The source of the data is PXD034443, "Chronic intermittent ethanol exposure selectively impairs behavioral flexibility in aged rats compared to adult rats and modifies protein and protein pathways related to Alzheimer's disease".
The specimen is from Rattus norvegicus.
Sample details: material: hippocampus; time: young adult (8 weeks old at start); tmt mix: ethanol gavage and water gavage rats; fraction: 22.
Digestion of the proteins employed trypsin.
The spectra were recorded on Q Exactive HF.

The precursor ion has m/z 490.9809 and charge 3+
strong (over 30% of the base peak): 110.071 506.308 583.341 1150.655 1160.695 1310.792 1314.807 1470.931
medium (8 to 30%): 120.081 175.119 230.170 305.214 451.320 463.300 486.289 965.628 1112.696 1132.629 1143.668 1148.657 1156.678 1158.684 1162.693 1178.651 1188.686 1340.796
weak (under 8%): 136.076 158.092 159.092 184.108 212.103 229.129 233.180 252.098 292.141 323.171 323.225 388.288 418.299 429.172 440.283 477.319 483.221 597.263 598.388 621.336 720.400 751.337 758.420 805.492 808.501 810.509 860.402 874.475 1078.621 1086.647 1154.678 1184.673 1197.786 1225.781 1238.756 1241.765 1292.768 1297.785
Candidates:
1. [+304.2071]-LK[+304.2071]DFIAR (prob. 65%)
2. [+304.2071]-LK[+304.2071]DFLAR (prob. 35%)
Annotation, taking the likeliest candidate: 175.119: y1; 506.308: y4; 621.336: y5; 418.299: b1; 965.628: b3; 1112.696: b4; 1225.781: b5; 158.092: y1-NH3; 229.129: y2-NH3; 1197.786: a5; 1470.931: prec; 120.081: immonium F; 305.214: whole tag